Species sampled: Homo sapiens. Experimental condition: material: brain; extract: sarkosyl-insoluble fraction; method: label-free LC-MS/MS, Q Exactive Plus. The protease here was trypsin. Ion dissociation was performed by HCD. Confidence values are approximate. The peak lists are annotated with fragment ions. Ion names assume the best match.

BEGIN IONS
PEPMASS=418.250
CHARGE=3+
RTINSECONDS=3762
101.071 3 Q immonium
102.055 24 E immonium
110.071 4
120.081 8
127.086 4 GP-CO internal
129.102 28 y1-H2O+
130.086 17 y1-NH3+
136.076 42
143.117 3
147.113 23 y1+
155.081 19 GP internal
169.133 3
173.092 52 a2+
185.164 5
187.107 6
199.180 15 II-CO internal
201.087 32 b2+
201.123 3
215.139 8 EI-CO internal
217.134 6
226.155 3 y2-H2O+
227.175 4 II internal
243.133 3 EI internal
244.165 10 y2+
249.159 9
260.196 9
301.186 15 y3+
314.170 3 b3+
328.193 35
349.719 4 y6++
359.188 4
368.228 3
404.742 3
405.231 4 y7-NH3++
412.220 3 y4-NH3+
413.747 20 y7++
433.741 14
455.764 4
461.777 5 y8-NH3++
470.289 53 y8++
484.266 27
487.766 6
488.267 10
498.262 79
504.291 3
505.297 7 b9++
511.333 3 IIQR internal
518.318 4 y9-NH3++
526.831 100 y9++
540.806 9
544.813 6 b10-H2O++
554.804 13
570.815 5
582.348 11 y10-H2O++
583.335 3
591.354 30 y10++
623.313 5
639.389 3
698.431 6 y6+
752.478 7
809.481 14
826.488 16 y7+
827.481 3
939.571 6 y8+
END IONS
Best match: AEIIQRLQGPK [0.99]
PTMs: none | Formula: C55H97N17O16 | Monoisotopic mass: 1251.7299 Da | Intensity explained: 61% | Bond coverage: 8 of 10 | Species: Homo sapiens | Measured neutral mass: 1251.728 Da | Order not shown by the fragments: R6-Q8